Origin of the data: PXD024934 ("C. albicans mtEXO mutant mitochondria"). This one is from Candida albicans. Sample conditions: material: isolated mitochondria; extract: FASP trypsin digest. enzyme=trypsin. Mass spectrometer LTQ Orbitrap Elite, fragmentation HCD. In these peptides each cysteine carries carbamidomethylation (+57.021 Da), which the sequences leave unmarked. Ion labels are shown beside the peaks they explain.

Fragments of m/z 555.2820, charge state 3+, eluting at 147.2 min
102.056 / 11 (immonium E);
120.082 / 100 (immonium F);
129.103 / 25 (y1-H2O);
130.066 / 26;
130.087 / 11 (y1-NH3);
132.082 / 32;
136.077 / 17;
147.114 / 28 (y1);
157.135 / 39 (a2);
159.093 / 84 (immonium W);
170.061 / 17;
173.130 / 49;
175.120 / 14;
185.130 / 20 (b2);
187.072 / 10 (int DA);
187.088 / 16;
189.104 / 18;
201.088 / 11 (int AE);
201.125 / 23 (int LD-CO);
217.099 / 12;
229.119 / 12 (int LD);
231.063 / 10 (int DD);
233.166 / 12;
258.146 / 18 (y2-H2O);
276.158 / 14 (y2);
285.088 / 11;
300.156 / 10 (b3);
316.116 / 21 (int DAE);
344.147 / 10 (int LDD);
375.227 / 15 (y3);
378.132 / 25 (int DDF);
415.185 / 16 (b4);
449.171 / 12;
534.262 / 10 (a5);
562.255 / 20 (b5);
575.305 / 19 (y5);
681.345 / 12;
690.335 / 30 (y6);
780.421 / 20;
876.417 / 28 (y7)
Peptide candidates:
- ALDDFILWDAEVEK (prob. 99%)
Formula: C77H114N16O25 | Monoisotopic mass: 1662.8141 Da | Precursor error: +6.0 ppm | Intensity explained: 70% | Bonds covered: 10 of 13 | From protein: Acetolactate synthase (ILV2, A0A1D8PJF9) | Protein positions: 656-669 | Neutral mass: 1662.824 Da | Order not fixed by the main ion series: A1-L2, A10-E11